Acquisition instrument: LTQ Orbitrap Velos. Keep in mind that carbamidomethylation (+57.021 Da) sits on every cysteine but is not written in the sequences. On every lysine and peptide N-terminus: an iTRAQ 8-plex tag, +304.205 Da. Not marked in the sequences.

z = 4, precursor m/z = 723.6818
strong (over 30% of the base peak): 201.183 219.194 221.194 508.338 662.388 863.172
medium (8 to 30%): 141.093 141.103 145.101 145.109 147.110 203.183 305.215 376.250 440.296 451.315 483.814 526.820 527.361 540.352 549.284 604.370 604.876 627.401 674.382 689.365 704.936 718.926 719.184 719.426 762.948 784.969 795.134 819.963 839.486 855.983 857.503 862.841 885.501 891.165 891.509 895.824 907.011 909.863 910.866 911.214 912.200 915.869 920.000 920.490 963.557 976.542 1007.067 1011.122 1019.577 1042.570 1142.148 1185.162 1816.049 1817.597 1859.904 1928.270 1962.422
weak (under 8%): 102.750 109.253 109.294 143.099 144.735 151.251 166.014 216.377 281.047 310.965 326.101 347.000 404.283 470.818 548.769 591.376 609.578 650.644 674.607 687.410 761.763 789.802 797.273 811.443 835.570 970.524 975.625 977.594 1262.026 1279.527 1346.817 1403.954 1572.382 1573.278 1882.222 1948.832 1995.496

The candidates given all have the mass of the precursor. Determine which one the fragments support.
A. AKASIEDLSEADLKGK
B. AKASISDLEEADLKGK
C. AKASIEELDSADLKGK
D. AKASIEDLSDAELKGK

The answer is D.

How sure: 99%
What each peak is:
y1: 451.315
y2: 508.338
y3 2+: 470.818
y4 2+: 527.361
y6 2+: 627.401
y9 2+: 784.969
y11 2+: 907.011
y12 2+: 963.557
y13 2+: 1007.067
y14 2+: 1042.570
y15 3+: 839.486
b1: 376.250
b3 2+: 440.296
b4 2+: 483.814
b5 2+: 540.352
b6 2+: 604.876
b7 2+: 662.388
b8 2+: 718.926
b10 2+: 819.963
b12 2+: 920.000
b13 2+: 976.542
b10-NH3 2+: 811.443
prec-H2O 4+: 719.184
prec-NH3 4+: 719.426
KAS internal: 591.376
intact tag: 305.215
b12 2+ isotope: 920.490